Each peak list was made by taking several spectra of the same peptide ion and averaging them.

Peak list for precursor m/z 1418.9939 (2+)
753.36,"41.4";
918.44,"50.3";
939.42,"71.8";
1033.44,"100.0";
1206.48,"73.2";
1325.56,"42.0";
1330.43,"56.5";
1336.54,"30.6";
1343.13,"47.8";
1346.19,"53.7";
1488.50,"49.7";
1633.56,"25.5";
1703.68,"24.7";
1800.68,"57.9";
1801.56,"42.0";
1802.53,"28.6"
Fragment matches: 918.44 y8+, 1033.44 y9+, 753.36 b6+, 939.42 b8+, 1633.56 y15-H3PO4+, 1800.68 y16-H3PO4+, 1801.56 y16-H3PO4+ M+1
Rank 1: [Dimethyl]-IFSDVYADS[Phospho]EDS[Phospho]DGDDM[Oxidation]DAESHGR
Conf.: possible, 50%
Close rivals: another sequence or form [possible, 50%]

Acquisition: Origin (species): Arabidopsis thaliana. Fragmentation mode: CID. Fragment m/z values are accurate only to about 0.5.